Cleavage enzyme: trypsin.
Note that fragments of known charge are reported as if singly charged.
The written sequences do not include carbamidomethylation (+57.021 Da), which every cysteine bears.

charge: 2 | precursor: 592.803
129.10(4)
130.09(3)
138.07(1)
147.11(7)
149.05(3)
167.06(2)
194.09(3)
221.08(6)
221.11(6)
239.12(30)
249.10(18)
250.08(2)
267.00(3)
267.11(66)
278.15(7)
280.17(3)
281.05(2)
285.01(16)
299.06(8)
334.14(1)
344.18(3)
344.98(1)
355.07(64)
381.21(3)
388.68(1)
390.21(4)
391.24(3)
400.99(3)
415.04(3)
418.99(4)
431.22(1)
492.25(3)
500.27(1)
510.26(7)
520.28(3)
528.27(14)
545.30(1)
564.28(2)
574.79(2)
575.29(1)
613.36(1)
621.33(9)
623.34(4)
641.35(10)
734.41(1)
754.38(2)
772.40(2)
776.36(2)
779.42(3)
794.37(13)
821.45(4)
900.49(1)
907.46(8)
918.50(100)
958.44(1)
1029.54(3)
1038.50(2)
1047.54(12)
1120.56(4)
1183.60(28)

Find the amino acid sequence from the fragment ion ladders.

For the precursor at m/z 592.803 in charge state 2+, the neutral mass is 1183.591 Da.

y fragments, read from the C-terminus, starting with one water and one proton (19.018):
y1 147.11: +128.09 = K
y2 278.15: +131.04 = M
y3 391.24: +113.09 = L/I
y4 520.28: +129.04 = E
y5 621.33: +101.05 = T
y6 734.41: +113.08 = L/I
y7 821.45: +87.04 = S
y8 918.50: +97.05 = P
y9 1047.54: +129.04 = E
Remaining mass between the last y ion and MH+: 137.06 = H

The b series is read from the N-terminus and starts from a proton (1.007):
b2 267.11: +266.10 = perhaps E + H (order unknown)
b 564.28: +297.17 = a gap (residues unknown)
b 794.37: +230.09 = perhaps E + T, or M + V (order unknown)
b 907.46: +113.09 = L/I
b 1038.50: +131.04 = M
From the last b ion up to MH+ less water: 128.09 = K

The peptide HEPSITEIMK is the match, with a theoretical mass of 1183.591 Da. The steps do not tell L from I, so the letters chosen there are not shown by the ladders.

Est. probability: 99%
Fragment annotation: 147.11 is y1 | 278.15 is y2 | 391.24 is y3 | 520.28 is y4 | 621.33 is y5 | 734.41 is y6 | 821.45 is y7 | 918.50 is y8 | 1047.54 is y9 | 267.11 is b2 | 564.28 is b5 | 794.37 is b7 | 907.46 is b8 | 1038.50 is b9 | 129.10 is y1-18 | 130.09 is y1-17 | 900.49 is y8-18 | 1029.54 is y9-18 | 249.10 is b2-18 | 776.36 is b7-18 | 388.68 is b7-18^2 | 239.12 is a2 | 344.18 is int. ITE | 528.27 is int. PSITE | 641.35 is int. PSITEI